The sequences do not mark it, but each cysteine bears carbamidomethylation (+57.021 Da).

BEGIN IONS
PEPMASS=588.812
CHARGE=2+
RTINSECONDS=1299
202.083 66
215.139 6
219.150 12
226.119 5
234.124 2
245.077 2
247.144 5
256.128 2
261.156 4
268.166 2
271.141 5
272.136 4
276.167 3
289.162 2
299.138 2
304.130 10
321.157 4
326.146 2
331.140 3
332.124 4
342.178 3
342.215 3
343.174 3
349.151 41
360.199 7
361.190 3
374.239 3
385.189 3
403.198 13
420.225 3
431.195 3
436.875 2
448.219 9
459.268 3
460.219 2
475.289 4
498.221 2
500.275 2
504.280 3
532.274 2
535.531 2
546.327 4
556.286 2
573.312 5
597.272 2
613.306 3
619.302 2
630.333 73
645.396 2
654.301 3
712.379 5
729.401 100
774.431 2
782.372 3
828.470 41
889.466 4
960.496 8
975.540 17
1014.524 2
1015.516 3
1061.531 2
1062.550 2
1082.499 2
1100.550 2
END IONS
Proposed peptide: SNFVVGNVANR, very high, 99%
PTMs: none
Matched intensity: 78%
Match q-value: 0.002
From protein: Uncharacterized protein LOC113515954 (LOC113515954, A0A6J1WUI1)
Location: 20-30
Specificity: one end was not made by the enzyme
Residues whose order the peaks leave open: S1-N2, N10-R11
Annotated peaks:
| m/z | ion |
|---|---|
| 289.162 | y2 +NR |
| 360.199 | y3 +A |
| 459.268 | y4 +V |
| 573.312 | y5 +N |
| 630.333 | y6 +G |
| 729.401 | y7 +V |
| 828.470 | y8 +V |
| 975.540 | y9 +F |
| 202.083 | b2 +SN |
| 349.151 | b3 +F |
| 448.219 | b4 +V |
| 272.136 | y2-NH3 |
| 343.174 | y3-NH3 |
| 556.286 | y5-NH3 |
| 613.306 | y6-NH3 |
| 712.379 | y7-NH3 |
| 331.140 | b3-H2O |
| 332.124 | b3-NH3 |
| 431.195 | b4-NH3 |
| 321.157 | a3 |
| 420.225 | a4 |
| 219.150 | internal-FV-CO |
| 247.144 | internal-FV |
| 271.141 | internal-VGN |
| 342.178 | internal-GNVA |
| 361.190 | internal-NFV |

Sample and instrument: Organism(s): Galleria mellonella. The sample: material: saliva; time: larva; medium: beeswax. Protease: trypsin. The instrument in this experiment was Q Exactive HF.